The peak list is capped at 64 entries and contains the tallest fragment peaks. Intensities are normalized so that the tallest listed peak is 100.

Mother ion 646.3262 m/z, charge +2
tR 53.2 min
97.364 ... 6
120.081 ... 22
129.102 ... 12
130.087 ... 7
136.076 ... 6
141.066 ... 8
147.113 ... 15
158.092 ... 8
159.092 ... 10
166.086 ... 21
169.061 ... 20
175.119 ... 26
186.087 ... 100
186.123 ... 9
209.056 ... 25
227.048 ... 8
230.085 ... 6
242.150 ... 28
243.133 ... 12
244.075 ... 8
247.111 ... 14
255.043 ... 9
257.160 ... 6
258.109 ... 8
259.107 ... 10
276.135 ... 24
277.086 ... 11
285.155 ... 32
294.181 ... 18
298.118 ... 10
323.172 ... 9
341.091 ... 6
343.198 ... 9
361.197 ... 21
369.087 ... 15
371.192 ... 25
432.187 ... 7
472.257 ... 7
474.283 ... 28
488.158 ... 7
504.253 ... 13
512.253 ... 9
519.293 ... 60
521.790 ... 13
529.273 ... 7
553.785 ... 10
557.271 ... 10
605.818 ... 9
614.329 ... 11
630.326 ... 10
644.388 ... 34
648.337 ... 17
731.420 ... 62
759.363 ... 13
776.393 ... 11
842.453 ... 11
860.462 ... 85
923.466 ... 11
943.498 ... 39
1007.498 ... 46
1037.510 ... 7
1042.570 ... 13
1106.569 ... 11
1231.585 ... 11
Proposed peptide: ANVM(ox)ESGILWR
Match confidence: almost certain, 99%
Mods: oxidation on M4
Molecular formula: C56H90N16O17S
Monoisotopic mass: 1290.6391 Da
Intensity explained: 55%
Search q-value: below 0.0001
Protein match: 3-isopropylmalate dehydrogenase (leuB, A1AZ60)
Location: 199-209
Protein's organism: Paracoccus denitrificans
Explained peaks: y1 = 175.119, y2 = 361.197, y3 = 474.283, y5 = 644.388, y6 = 731.420, y7 = 860.462, y8 = 1007.498, y8++ = 504.253, y9 = 1106.569, y9++ = 553.785, b2 = 186.087, b3 = 285.155, b4 = 432.187, y7-H2O = 842.453, y8-CH4SO = 943.498, y8-CH4SO++ = 472.257, y9-CH4SO = 1042.570, y9-CH4SO++ = 521.790, b2-NH3 = 169.061, a2 = 158.092, a3 = 257.160, prec-CH4SO++ = 614.329, int VM(ox) = 247.111, int M(ox)E = 277.086, imm. W = 159.092

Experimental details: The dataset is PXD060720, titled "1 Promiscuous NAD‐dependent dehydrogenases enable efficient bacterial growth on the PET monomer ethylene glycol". The analysed material came from Paracoccus denitrificans SD1. Recorded for this sample: material: cells. The peptides result from digestion with trypsin. Fragment spectra were generated by HCD and measured on Orbitrap Exploris 480.